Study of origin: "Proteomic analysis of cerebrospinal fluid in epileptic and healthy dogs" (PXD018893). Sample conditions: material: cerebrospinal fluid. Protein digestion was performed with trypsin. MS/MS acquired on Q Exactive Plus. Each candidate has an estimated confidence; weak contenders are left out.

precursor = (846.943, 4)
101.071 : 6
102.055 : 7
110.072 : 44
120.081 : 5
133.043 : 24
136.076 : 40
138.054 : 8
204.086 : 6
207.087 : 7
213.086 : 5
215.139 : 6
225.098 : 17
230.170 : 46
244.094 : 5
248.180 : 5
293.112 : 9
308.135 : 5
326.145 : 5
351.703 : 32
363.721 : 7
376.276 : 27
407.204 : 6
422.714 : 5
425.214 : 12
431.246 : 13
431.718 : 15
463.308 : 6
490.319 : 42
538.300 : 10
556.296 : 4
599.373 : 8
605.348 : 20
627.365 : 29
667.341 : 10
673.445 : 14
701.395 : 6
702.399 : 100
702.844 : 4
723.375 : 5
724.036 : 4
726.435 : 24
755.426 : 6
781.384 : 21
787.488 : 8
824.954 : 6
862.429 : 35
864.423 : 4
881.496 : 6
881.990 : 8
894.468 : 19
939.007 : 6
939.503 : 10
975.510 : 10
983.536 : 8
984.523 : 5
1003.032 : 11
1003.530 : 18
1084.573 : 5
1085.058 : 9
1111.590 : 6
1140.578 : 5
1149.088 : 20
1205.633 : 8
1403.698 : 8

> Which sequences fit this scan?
{"HSTVLENLPNK[TMT6plex]ADLDQYELLC[Carbamidomethyl]PDNK[TMT6plex]": 0.99}

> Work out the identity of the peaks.
immonium Q = 101.071, immonium E = 102.055, immonium H = 110.072, immonium C(cam) = 133.043, immonium Y = 136.076, b_2-H2O = 207.087, PD internal = 213.086, b_2 = 225.098, cleaved tag = 230.170, EN internal = 244.094, YE internal = 293.112, b_3-H2O = 308.135, b_3 = 326.145, y_4(2+) = 351.703, y_1 = 376.276, b_4-H2O = 407.204, y_5-H2O(2+) = 422.714, b_4 = 425.214, y_5(2+) = 431.718, y_2 = 490.319, b_5 = 538.300, y_3 = 605.348, b_6 = 667.341, y_4 = 702.399, b_17(3+) = 723.375, PNK[TMT6plex]AD internal = 755.426, b_7 = 781.384, b_13(2+) = 824.954, y_5 = 862.429, b_14(2+) = 881.496, b_14(2+) 13C = 881.990, b_8 = 894.468, b_15(2+) = 939.007, b_15(2+) 13C = 939.503, y_6 = 975.510, b_16(2+) = 1003.032, b_16(2+) 13C = 1003.530, b_17(2+) = 1084.573, b_18-NH3(2+) = 1140.578, b_18(2+) = 1149.088, b_19(2+) = 1205.633

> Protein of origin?
Serotransferrin (INHCA, A0A8C0TKF4), residues 280 to 304; it is shared, with other genes numbering 1.

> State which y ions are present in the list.
y1, y2, y3, y4, y5 and y6.

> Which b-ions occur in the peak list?
b2, b3, b4, b5, b6, b7, b8, b13, b14, b15, b16, b17, b18 and b19.